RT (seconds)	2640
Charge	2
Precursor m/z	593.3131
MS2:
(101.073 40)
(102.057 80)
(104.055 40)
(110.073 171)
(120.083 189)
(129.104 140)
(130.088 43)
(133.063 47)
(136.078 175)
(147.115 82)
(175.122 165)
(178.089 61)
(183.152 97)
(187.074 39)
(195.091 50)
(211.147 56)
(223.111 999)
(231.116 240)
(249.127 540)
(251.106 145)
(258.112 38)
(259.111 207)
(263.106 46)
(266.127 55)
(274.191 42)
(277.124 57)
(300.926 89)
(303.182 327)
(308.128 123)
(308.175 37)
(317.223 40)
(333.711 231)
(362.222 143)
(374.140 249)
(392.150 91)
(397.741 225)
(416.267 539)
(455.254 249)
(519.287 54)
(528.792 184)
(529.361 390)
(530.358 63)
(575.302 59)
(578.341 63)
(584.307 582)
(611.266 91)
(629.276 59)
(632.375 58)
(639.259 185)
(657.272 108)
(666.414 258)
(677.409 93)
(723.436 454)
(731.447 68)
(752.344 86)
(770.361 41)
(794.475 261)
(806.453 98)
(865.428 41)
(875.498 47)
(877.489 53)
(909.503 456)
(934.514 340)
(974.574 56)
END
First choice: EFDAGHILGAR
Conf.: confident, 99%
Mods: none
Elemental formula: C52H80N16O16
Theoretical neutral mass: 1184.5938 Da
Precursor mass error: +15.0 ppm
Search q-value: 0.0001
Observed mass: 1184.612 Da
Order not fixed by the main ion series: G9-A10
Assignments: a1 at 102.057 | imm(H) at 110.073 | imm(F) at 120.083 | y1 at 175.122 | DA internal at 187.074 | GH internal at 195.091 | a2 at 249.127 | b2-18 at 259.111 | FD internal at 263.106 | AGH internal at 266.127 | b2 at 277.124 | y3 at 303.182 | GHI internal at 308.175 | y6^2 at 333.711 | y7^2 at 362.222 | b3-18 at 374.140 | b3 at 392.150 | y8^2 at 397.741 | y4 at 416.267 | y9^2 at 455.254 | y10^2 at 528.792 | precursor-18^2 at 584.307 | a6 at 629.276 | b6-18 at 639.259 | b6 at 657.272 | y6 at 666.414 | y7 at 723.436 | b7-18 at 752.344 | b7 at 770.361 | y8 at 794.475 | b8-18 at 865.428 | y9 at 909.503
Probable co-eluting peptide: SYGAEVNFAVK, charge 2, m/z 592.81; its peaks: y1 at 147.115 | b2 at 251.106 | b3 at 308.128 | y3 at 317.223 | y5 at 578.341 | y6 at 677.409 | y7 at 806.453 | y8 at 877.489 | y9 at 934.514

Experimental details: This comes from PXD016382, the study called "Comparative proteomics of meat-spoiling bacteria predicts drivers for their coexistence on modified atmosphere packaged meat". Recorded for this sample: material: bacterial cells; medium: meat simulation medium; time: exponential growth phase. Peptides were produced with trypsin as the protease. These are HCD spectra acquired on Q Exactive HF-X.